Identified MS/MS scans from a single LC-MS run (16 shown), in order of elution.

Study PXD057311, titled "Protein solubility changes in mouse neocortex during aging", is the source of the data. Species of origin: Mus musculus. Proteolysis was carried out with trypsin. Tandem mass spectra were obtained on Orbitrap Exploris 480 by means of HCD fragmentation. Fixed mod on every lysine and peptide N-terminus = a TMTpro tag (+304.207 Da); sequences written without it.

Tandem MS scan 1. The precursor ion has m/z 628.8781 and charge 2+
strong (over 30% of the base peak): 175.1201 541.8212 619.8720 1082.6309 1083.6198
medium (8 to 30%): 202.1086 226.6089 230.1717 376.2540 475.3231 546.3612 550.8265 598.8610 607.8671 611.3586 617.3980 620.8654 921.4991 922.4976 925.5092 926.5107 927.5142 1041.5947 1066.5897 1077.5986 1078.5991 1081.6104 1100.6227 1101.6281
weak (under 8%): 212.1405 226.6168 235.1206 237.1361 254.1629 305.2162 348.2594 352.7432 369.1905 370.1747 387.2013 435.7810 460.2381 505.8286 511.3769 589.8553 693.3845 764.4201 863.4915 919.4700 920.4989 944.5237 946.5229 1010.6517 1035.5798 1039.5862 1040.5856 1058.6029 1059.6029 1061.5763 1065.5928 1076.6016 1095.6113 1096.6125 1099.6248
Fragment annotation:
175.1201	y1+
387.2013	y3+
376.2540	b1+
475.3231	b2+
546.3612	b3+
617.3980	b4+
435.7810	b6++
1082.6309	b8+
541.8212	b8++
369.1905	y3-H2O+
370.1747	y3-NH3+
693.3845	y6-H2O+
764.4201	y7-H2O+
863.4915	y8-H2O+
348.2594	a1+
619.8720	p-H2O++
254.1629	int PR
305.2162	whole tag
Top hit: AVAAPRPDR
How sure: 98%

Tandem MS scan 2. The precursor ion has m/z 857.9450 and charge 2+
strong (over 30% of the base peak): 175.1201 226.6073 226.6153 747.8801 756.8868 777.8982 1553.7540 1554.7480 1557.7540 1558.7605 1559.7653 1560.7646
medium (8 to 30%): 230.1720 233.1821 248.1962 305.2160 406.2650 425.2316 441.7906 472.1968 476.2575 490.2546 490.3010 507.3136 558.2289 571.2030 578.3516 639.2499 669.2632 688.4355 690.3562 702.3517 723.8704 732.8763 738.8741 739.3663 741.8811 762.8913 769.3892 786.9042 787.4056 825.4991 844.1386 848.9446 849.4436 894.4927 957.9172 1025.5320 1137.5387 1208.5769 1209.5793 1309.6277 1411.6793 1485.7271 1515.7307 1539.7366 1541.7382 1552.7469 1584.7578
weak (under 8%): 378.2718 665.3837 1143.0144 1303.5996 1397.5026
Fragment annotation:
175.1201	y1+
690.3562	y6+
1137.5387	y10+
1208.5769	y11+
1309.6277	y12+
406.2650	b1+
507.3136	b2+
578.3516	b3+
665.3837	b4+
894.4927	b6+
1025.5320	b7+
378.2718	a1+
848.9446	p-H2O++
305.2160	whole tag
849.4436	p-H2O++ 13C
1209.5793	y11+ 13C
Top hit: TTASTQMNVQSSR
How sure: 90%

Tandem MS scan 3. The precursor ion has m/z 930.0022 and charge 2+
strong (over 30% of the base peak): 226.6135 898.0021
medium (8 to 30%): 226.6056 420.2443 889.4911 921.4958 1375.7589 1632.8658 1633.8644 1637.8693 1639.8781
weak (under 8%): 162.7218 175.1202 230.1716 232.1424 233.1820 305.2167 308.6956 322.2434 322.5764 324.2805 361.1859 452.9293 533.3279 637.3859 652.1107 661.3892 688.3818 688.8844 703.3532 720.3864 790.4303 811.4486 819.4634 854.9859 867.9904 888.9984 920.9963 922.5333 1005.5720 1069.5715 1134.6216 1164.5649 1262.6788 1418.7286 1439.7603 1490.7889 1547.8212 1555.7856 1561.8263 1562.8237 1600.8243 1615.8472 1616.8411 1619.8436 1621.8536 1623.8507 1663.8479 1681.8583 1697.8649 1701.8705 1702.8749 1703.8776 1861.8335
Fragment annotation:
175.1202	y1+
232.1424	y2+
361.1859	y3+
922.5333	y5+
1069.5715	y6+
1439.7603	y9+
720.3864	y9++
420.2443	b1+
533.3279	b2+
661.3892	b3+
790.4303	b4+
1005.5720	y6-CH4SO+
1134.6216	y7-CH4SO+
1262.6788	y8-CH4SO+
1375.7589	y9-CH4SO+
688.3818	y9-CH4SO++
898.0021	p-CH4SO++
920.9963	p-H2O++
921.4958	p-NH3++
305.2167	whole tag
688.8844	y9-CH4SO++ 13C
Top hit: DLQEM(+15.99)KEEGR
How sure: 90%

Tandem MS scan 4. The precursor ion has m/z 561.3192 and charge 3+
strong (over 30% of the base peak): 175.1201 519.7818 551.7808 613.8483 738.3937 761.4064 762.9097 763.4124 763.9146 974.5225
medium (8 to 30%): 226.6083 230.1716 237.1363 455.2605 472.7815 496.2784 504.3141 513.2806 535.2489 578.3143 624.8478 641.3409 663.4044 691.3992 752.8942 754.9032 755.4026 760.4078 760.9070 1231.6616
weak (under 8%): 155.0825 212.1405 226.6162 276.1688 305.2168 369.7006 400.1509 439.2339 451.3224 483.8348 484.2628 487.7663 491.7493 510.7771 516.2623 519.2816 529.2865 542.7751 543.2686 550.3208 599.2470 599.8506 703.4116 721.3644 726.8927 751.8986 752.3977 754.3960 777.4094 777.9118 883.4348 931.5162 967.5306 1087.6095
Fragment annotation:
175.1201	y1+
513.2806	y5+
641.3409	y7+
738.3937	y8+
369.7006	y8++
496.2784	y10++
624.8478	y13++
578.3143	b3+
691.3992	b4+
472.7815	b6++
613.8483	b10++
439.2339	y4-NH3+
721.3644	y8-NH3+
974.5225	y10-NH3+
487.7663	y10-NH3++
1087.6095	y11-NH3+
1231.6616	y13-NH3+
550.3208	a3+
663.4044	a4+
305.2168	whole tag
Top hit: EGSLPRPGAGPPSR
How sure: 99%

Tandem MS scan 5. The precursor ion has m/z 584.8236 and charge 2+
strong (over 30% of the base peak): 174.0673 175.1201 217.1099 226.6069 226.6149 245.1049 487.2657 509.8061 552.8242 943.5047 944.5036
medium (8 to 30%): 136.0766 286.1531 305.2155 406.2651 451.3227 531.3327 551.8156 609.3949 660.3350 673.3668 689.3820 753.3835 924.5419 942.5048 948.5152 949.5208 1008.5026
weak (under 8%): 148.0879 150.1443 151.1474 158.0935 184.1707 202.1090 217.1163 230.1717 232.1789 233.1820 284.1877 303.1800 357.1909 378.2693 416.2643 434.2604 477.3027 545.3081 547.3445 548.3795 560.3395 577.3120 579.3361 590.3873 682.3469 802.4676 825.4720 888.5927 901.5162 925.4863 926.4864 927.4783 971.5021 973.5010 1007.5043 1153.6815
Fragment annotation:
175.1201	y1+
303.1800	y2+
416.2643	y3+
545.3081	y4+
406.2651	b1+
477.3027	b2+
753.3835	b4+
158.0935	y1-NH3+
286.1531	y2-NH3+
560.3395	b3-CH4SO+
689.3820	b4-CH4SO+
802.4676	b5-CH4SO+
378.2693	a1+
552.8242	p-CH4SO++
305.2155	whole tag
Top hit: TAM(+15.99)ELQR
How sure: 90%

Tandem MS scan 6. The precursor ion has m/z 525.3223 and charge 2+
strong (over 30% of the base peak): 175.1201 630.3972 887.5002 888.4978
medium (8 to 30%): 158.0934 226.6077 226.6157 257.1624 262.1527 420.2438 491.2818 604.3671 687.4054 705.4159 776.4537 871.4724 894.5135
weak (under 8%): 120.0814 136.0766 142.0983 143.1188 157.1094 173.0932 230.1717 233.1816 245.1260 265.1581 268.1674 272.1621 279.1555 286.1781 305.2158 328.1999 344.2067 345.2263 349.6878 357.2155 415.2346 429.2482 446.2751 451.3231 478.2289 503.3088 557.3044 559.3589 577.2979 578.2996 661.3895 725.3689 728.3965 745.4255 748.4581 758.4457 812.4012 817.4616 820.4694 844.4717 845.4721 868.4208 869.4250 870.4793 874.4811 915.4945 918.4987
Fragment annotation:
175.1201	y1+
345.2263	y3+
446.2751	y4+
559.3589	y5+
630.3972	y6+
420.2438	b1+
491.2818	b2+
604.3671	b3+
705.4159	b4+
776.4537	b5+
157.1094	y1-H2O+
158.0934	y1-NH3+
257.1624	y2-NH3+
328.1999	y3-NH3+
429.2482	y4-NH3+
687.4054	b4-H2O+
758.4457	b5-H2O+
748.4581	a5+
173.0932	int TA
268.1674	int AIT-H2O
272.1621	int TAV
286.1781	int AIT
357.2155	int AITA
305.2158	whole tag
Top hit: DAITAVR
How sure: 99%

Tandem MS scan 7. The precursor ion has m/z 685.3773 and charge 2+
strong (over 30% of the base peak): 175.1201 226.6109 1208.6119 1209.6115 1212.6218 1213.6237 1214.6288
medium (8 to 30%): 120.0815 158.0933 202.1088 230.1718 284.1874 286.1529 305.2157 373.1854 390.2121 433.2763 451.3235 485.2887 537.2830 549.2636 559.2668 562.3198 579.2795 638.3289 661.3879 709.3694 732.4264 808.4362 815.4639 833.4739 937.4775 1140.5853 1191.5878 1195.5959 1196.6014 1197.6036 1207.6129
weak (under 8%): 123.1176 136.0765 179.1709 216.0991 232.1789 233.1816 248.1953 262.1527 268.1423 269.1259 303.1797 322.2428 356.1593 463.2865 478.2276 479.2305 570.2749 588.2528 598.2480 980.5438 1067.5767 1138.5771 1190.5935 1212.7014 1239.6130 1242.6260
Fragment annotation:
175.1201	y1+
303.1797	y2+
390.2121	y3+
537.2830	y4+
638.3289	y5+
709.3694	y6+
808.4362	y7+
937.4775	y8+
433.2763	b1+
562.3198	b2+
661.3879	b3+
732.4264	b4+
833.4739	b5+
980.5438	b6+
1067.5767	b7+
158.0933	y1-NH3+
286.1529	y2-NH3+
373.1854	y3-NH3+
815.4639	b5-H2O+
120.0815	immonium F
305.2157	whole tag
Top hit: QEVATFSQR
How sure: 99%

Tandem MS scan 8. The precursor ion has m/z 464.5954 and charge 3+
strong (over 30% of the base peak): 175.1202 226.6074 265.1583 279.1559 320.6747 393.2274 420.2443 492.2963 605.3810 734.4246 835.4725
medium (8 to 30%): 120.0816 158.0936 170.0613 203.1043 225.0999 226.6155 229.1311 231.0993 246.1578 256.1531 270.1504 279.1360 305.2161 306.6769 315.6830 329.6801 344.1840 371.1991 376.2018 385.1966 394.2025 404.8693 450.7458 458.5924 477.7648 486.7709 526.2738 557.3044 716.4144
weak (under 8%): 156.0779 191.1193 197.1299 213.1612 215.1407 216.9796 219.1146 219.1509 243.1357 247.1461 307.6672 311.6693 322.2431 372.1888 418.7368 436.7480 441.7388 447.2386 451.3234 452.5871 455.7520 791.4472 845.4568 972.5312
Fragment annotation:
175.1202	y1+
246.1578	y2+
393.2274	y3+
492.2963	y4+
605.3810	y5+
734.4246	y6+
835.4725	y7+
972.5312	y8+
486.7709	y8++
420.2443	b1+
557.3044	b2+
279.1559	b2++
329.6801	b3++
394.2025	b4++
450.7458	b5++
158.0936	y1-NH3+
229.1311	y2-NH3+
376.2018	y3-NH3+
716.4144	y6-H2O+
477.7648	y8-H2O++
270.1504	b2-H2O++
320.6747	b3-H2O++
385.1966	b4-H2O++
441.7388	b5-H2O++
458.5924	p-H2O+++
191.1193	int FA-CO
203.1043	int TE-CO
213.1612	int IV
215.1407	int EI-CO
219.1146	int FA
219.1509	int VF-CO
231.0993	int TE
243.1357	int EI
247.1461	int VF
344.1840	int TEI
120.0816	immonium F
305.2161	whole tag
Top hit: DHTEIVFAR
How sure: 99%

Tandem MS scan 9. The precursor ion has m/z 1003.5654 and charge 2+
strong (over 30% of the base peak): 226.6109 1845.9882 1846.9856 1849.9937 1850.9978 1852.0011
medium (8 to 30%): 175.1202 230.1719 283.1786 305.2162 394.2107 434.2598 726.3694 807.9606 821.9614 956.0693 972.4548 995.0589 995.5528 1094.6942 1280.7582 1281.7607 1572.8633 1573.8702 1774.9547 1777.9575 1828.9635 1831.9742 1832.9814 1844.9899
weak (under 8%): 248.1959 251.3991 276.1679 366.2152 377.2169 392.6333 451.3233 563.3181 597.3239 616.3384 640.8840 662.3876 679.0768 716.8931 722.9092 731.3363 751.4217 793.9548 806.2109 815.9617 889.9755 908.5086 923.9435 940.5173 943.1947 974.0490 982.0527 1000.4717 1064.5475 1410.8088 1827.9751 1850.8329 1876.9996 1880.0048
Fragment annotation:
175.1202	y1+
276.1679	y2+
377.2169	y3+
563.3181	y5+
662.3876	y6+
1094.6942	y7+
1280.7582	y9+
640.8840	y9++
1572.8633	y11+
434.2598	b1+
597.3239	b2+
726.3694	b3+
995.0589	p-NH3++
305.2162	whole tag
995.5528	p-NH3++ 13C
Top hit: EYEGEKVSVTTR
How sure: 90%

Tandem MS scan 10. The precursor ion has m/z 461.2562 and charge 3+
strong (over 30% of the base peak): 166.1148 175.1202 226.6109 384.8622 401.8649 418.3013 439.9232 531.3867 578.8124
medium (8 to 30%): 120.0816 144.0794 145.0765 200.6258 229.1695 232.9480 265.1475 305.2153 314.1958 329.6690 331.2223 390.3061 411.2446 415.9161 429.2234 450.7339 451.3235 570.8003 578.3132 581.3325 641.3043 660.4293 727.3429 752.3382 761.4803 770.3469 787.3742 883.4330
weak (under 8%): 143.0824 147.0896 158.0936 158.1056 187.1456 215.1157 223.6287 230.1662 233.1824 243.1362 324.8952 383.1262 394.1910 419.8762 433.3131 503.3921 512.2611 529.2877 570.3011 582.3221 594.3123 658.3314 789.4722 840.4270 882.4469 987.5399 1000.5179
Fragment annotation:
175.1202	y1+
331.2223	y2+
166.1148	y2++
223.6287	y3++
418.3013	b1+
531.3867	b2+
660.4293	b3+
789.4722	b4+
158.0936	y1-NH3+
314.1958	y2-NH3+
429.2234	y3-NH3+
215.1157	y3-NH3++
529.2877	y4-CH4SO+
658.3314	y5-CH4SO+
787.3742	y6-CH4SO+
987.5399	b6-CH4SO+
390.3061	a1+
503.3921	a2+
761.4803	a4+
439.9232	p-CH4SO+++
305.2153	whole tag
Top hit: IIEEM(+15.99)DRR
How sure: 99%

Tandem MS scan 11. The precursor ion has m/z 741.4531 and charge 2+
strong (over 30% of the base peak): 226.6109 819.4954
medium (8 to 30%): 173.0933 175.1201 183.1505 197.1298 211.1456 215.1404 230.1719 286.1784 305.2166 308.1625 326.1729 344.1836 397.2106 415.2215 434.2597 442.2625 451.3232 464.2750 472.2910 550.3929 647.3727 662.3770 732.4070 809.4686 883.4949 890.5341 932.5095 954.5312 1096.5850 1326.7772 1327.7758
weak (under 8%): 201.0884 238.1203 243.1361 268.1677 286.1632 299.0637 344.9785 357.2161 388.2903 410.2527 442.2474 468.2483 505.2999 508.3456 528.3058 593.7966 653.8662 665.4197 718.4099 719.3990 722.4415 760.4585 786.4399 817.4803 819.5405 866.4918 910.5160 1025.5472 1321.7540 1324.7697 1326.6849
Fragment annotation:
451.3232	y1+
550.3929	y2+
665.4197	y3+
434.2597	b1+
505.2999	b2+
647.3727	b4+
718.4099	b5+
817.4803	b6+
932.5095	b7+
305.2166	whole tag
Top hit: EAAAAVDVK
How sure: 90%

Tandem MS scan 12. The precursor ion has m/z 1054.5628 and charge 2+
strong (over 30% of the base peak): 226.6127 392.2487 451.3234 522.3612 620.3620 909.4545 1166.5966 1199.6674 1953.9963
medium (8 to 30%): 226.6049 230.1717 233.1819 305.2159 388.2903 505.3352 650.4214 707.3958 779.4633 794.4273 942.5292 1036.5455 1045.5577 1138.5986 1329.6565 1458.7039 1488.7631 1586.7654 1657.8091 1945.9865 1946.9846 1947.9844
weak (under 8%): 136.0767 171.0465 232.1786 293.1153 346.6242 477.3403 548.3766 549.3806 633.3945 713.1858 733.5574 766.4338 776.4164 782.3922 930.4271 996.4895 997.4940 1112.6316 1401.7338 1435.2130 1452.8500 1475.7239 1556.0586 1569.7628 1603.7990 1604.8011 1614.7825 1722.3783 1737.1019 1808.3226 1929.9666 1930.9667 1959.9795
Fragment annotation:
451.3234	y1+
522.3612	y2+
650.4214	y3+
779.4633	y4+
942.5292	y5+
1112.6316	y7+
1199.6674	y8+
1401.7338	y10+
1488.7631	y11+
1603.7990	y12+
392.2487	b1+
505.3352	b2+
620.3620	b3+
707.3958	b4+
794.4273	b5+
909.4545	b6+
996.4895	b7+
1166.5966	b9+
1329.6565	b10+
1458.7039	b11+
1586.7654	b12+
1657.8091	b13+
633.3945	y3-NH3+
776.4164	b5-H2O+
477.3403	a2+
766.4338	a5+
1138.5986	a9+
1045.5577	p-H2O++
293.1153	int YE
136.0767	immonium Y
305.2159	whole tag
997.4940	b7+ 13C
1604.8011	y12+ 13C
Top hit: SIDSSDSGIYEQAK
How sure: 99%

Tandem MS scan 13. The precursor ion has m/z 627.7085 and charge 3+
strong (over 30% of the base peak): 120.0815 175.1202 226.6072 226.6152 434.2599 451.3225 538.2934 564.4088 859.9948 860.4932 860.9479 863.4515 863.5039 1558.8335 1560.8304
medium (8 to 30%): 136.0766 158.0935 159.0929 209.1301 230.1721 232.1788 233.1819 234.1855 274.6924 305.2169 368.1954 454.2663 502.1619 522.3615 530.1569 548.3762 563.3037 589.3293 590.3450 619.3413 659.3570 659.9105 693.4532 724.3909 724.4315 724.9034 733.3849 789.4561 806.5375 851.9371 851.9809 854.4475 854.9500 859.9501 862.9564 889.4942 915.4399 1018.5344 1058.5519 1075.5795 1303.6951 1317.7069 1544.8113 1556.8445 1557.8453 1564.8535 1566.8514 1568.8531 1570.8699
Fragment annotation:
451.3225	y1+
564.4088	y2+
693.4532	y3+
806.5375	y4+
659.9105	y8++
724.4315	y9++
434.2599	b1+
563.3037	b2+
1075.5795	b6+
538.2934	b6++
1317.7069	b8+
659.3570	b8++
1058.5519	b6-NH3+
305.2169	whole tag
Top hit: EEQRIDLELK
How sure: 99%

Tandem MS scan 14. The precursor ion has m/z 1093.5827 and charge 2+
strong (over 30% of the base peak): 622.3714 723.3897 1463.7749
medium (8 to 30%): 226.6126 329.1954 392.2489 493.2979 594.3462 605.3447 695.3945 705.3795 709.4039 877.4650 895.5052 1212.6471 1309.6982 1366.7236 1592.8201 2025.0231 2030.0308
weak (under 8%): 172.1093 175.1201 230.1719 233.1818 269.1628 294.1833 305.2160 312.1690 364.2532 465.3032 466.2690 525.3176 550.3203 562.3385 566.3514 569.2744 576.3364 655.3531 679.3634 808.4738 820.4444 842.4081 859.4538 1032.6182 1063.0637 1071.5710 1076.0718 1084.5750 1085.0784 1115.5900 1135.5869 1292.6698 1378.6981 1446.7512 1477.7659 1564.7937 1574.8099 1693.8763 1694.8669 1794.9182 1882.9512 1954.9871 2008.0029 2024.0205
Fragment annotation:
175.1201	y1+
329.1954	y3+
525.3176	y5+
622.3714	y6+
709.4039	y7+
808.4738	y8+
895.5052	y9+
1115.5900	y11+
1212.6471	y12+
1309.6982	y13+
655.3531	y13++
1366.7236	y14+
1463.7749	y15+
1592.8201	y16+
1693.8763	y17+
1794.9182	y18+
392.2489	b1+
493.2979	b2+
594.3462	b3+
723.3897	b4+
820.4444	b5+
877.4650	b6+
1071.5710	b8+
1378.6981	b11+
1477.7659	b12+
1564.7937	b13+
312.1690	y3-NH3+
605.3447	y6-NH3+
1292.6698	y13-NH3+
1446.7512	y15-NH3+
1574.8099	y16-H2O+
576.3364	b3-H2O+
705.3795	b4-H2O+
859.4538	b6-H2O+
364.2532	a1+
465.3032	a2+
566.3514	a3+
695.3945	a4+
1084.5750	p-H2O++
1085.0784	p-NH3++
294.1833	int PPV
569.2744	int PGPPGY
305.2160	whole tag
1694.8669	y17+ 13C
Top hit: STTEPGPPGYSVSPPVPGR
How sure: 99%

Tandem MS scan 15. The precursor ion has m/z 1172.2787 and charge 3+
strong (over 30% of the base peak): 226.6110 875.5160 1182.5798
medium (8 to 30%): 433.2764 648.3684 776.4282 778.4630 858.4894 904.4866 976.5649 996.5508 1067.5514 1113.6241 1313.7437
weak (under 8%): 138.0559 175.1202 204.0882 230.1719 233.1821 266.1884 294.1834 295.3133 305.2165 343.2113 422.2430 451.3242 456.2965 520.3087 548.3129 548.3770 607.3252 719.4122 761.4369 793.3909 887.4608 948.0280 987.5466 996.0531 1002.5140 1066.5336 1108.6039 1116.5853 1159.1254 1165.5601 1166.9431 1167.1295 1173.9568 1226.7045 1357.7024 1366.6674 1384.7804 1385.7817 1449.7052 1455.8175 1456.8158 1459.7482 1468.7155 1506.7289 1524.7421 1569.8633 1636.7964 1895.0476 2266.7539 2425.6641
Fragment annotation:
175.1202	y1+
343.2113	y3+
456.2965	y4+
778.4630	y7+
875.5160	y8+
976.5649	y9+
1113.6241	y10+
1226.7045	y11+
1313.7437	y12+
1384.7804	y13+
1455.8175	y14+
1569.8633	y15+
996.0531	y19++
1167.1295	y23++
433.2764	b1+
520.3087	b2+
648.3684	b3+
776.4282	b4+
904.4866	b5+
1067.5514	b6+
1182.5798	b7+
1366.6674	b9+
1524.7421	b11+
761.4369	y7-NH3+
858.4894	y8-NH3+
548.3129	y10-H2O++
719.4122	y14-H2O++
987.5466	y19-NH3++
887.4608	b5-NH3+
1165.5601	b7-NH3+
1449.7052	b10-H2O+
1506.7289	b11-H2O+
294.1834	int PPV
422.2430	int PPVQ
607.3252	int PPVQNA
305.2165	whole tag
996.5508	y19++ 13C
1385.7817	y13+ 13C
1456.8158	y14+ 13C
Top hit: QSQQQYDPSTGPPVQNAASLHTPPPQLPAR
How sure: 99%

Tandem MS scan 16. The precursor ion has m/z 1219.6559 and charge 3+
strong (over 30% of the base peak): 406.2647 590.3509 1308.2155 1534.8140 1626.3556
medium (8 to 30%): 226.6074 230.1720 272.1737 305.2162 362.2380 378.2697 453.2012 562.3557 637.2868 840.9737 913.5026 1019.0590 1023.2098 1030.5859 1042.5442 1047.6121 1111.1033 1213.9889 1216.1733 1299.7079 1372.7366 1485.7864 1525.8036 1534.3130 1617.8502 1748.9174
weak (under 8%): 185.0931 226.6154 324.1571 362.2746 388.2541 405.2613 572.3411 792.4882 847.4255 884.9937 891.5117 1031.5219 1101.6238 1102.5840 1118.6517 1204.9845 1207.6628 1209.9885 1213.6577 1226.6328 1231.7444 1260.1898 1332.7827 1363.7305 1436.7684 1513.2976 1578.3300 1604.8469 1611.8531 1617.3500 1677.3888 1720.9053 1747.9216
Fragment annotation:
272.1737	y2+
792.4882	y7+
1047.6121	y10+
1118.6517	y11+
1231.7444	y12+
1332.7827	y13+
840.9737	y16++
1019.0590	y20++
1111.1033	y22++
1216.1733	y24++
1308.2155	y26++
1372.7366	y27++
1485.7864	y29++
1534.3130	y30++
1023.2098	y30+++
1626.3556	y32++
406.2647	b1+
590.3509	b3+
913.5026	b6+
1042.5442	b7+
1226.6328	b9+
1436.7684	b11+
1030.5859	y10-NH3+
1101.6238	y11-NH3+
1102.5840	y22-NH3++
1207.6628	y24-NH3++
1299.7079	y26-NH3++
1363.7305	y27-H2O++
1525.8036	y30-NH3++
1617.3500	y32-H2O++
1617.8502	y32-NH3++
572.3411	b3-H2O+
378.2697	a1+
562.3557	a3+
1213.6577	p-H2O+++
1213.9889	p-NH3+++
185.0931	int PS
324.1571	int PPE
453.2012	int PPEE
637.2868	int PSPPEE
305.2162	whole tag
1534.8140	y30++ 13C
Top hit: TPSPPEEPSPLPSPTASPNHTLAPASPAPVRPR
How sure: 90%